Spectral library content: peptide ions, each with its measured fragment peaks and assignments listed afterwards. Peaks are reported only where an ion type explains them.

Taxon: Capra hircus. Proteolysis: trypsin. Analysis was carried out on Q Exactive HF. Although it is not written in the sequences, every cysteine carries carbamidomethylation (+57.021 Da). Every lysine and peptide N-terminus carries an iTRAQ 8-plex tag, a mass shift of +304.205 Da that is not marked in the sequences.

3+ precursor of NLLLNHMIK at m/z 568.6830
104.0527=5 [M immonium]
110.0711=100 [H immonium]
224.1140=4 [int NH-28]
228.1340=3 [int LN]
252.1090=5 [int NH]
269.1063=4 [int HM]
305.2082=5 [tag ion]
365.1918=2 [int LNH]
383.1489=2 [int NHM]
391.2567=2 [a1]
416.7518=3 [y4^2+]
419.2510=38 [b1]
451.3136=24 [y1]
496.7935=3 [b6-17^2+]
504.3406=14 [a2]
505.3045=6 [b6^2+]
532.3351=45 [b2]
564.3978=21 [y2]
617.4248=7 [a3]
645.4197=36 [b3]
695.4383=12 [y3]
730.5101=2 [a4]
758.5038=18 [b4]
832.4964=2 [y4]
844.5521=3 [a5]
872.5458=31 [b5]
992.5790=2 [b6-17]
Estimated probability: 0.99

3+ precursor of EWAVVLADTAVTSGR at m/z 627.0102
102.0551=21 [E immonium]
159.0916=11 [W immonium]
175.1197=20 [y1]
357.1960=36 [int WAV]
406.2570=13 [a1]
420.2244=11 [y4]
434.2525=26 [b1]
519.2925=22 [y5]
590.3306=11 [y6]
620.3286=20 [b2]
691.3693=100 [b3]
790.4324=56 [b4]
806.4036=24 [y8]
877.4448=21 [y9]
889.5095=28 [b5]
990.5251=10 [y10]
Estimated probability: 0.99

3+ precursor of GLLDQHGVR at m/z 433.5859
101.0709=13 [Q immonium]
110.0713=59 [H immonium]
112.0869=3 [R-17 immonium]
129.1023=9 [int GV-28]
157.0970=7 [int GV]
158.0926=9 [y1-17]
175.1190=31 [y1]
195.0875=8 [int HG]
201.1236=4 [int LD-28]
229.1186=3 [int LD]
234.6378=18 [y4^2+]
274.1874=4 [y2]
290.1543=12 [y5-17^2+]
294.1570=3 [int HGV]
314.1831=4 [y3-17]
331.2091=43 [y3]
362.2300=100 [b1]
381.1518=2 [int DQH]
404.2048=2 [y7-17^2+]
438.1710=2 [int DQHG]
447.3196=32 [a2]
468.2675=22 [y4]
475.3145=45 [b2]
560.4067=2 [a3]
579.3010=18 [y5-17]
588.3988=7 [b3]
596.3263=16 [y5]
694.3274=2 [y6-17]
703.4254=11 [b4]
711.3552=14 [y6]
824.4392=4 [y7]
Estimated probability: 0.99

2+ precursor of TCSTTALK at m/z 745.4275
133.0433=11 [C(cam) immonium]
305.2105=32 [tag ion]
406.2584=36 [b1]
451.3170=100 [y1]
538.2926=15 [a2]
564.3978=28 [y2]
566.2868=29 [b2]
635.3136=17 [b3-18]
635.4395=25 [y3]
653.3243=23 [b3]
736.3563=16 [b4-18]
754.3657=17 [b4]
837.4092=31 [b5-18]
855.4196=43 [b5]
908.4423=25 [b6-18]
924.5668=13 [y6]
926.4520=56 [b6]
1039.5365=29 [b7]
Estimated probability: 0.99

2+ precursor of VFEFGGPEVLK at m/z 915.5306
155.0814=5 [int GP]
199.1078=6 [int PE-28]
227.1030=20 [int PE]
284.1242=9 [int GPE]
305.2079=38 [tag ion]
326.1715=9 [int PEV]
376.2873=20 [a1]
404.2771=100 [b1]
451.3125=50 [y1]
523.3500=15 [a2]
551.3448=28 [b2]
564.3998=20 [y2]
652.3893=13 [a3]
663.4619=10 [y3]
680.3876=47 [b3]
799.4637=12 [a4]
827.4584=17 [b4]
884.4739=19 [b5]
889.5649=9 [y5]
941.5007=28 [b6]
1003.5912=7 [y7]
1139.5911=6 [a8]
1167.5907=26 [b8]
1266.6632=10 [b9]
1426.7770=9 [y10]
Estimated probability: 0.99

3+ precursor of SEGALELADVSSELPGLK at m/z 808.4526
102.0549=20 [E immonium]
155.0813=13 [int PG]
187.1077=16 [int VS]
268.1653=10 [int LPG]
300.1552=16 [int LAD]
302.1340=5 [int DVS]
305.2078=11 [tag ion]
359.7375=21 [y4^2+]
392.2394=5 [b1]
451.3137=47 [y1]
521.2847=10 [b2]
564.3948=9 [y2]
578.3032=9 [b3]
621.4183=15 [y3]
649.3410=51 [b4]
718.4715=92 [y4]
734.4261=5 [a5]
762.4258=43 [b5]
831.5535=8 [y5]
891.4673=100 [b6]
1004.5536=16 [b7]
1075.5863=15 [b8]
1190.6136=57 [b9]
Estimated probability: 0.99